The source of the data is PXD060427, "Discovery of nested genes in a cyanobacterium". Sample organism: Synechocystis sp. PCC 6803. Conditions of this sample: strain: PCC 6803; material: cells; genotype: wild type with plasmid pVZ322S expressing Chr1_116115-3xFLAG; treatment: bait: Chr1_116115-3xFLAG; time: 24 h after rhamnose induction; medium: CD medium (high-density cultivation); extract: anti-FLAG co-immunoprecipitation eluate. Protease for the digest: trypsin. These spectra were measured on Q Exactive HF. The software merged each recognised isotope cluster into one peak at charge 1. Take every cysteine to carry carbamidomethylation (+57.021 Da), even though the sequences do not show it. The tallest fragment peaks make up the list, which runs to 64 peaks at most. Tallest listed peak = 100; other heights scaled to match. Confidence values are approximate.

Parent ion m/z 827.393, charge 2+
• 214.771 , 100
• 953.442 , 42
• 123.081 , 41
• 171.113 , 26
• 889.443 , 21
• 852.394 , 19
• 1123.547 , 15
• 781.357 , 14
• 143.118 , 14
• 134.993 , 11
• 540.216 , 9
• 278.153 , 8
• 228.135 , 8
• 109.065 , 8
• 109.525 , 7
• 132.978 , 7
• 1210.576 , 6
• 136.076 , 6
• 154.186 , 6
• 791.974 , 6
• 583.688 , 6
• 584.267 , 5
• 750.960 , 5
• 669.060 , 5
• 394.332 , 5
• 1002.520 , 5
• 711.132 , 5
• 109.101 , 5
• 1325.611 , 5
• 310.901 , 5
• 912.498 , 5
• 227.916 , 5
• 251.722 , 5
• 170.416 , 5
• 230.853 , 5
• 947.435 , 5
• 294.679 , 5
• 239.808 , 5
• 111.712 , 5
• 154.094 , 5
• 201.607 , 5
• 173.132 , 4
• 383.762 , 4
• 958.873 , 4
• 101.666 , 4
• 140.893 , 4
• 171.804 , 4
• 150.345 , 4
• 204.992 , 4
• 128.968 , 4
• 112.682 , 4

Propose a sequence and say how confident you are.
VAGTDSGITALQM(ox)DMK, 0.95

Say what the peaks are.
278.15 [y2]; 540.22 [y4]; 781.36 [y6]; 852.39 [y7]; 953.44 [y8]; 1123.55 [y10]; 1210.58 [y11]; 1325.61 [y12]; 171.11 [b2]; 228.14 [b3]; 889.44 [y8-CH4SO]; 143.12 [a2]

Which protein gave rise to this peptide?
Polyribonucleotide nucleotidyltransferase (pnp, P72659), residues 506 to 521.

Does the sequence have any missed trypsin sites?
No missed cleavages.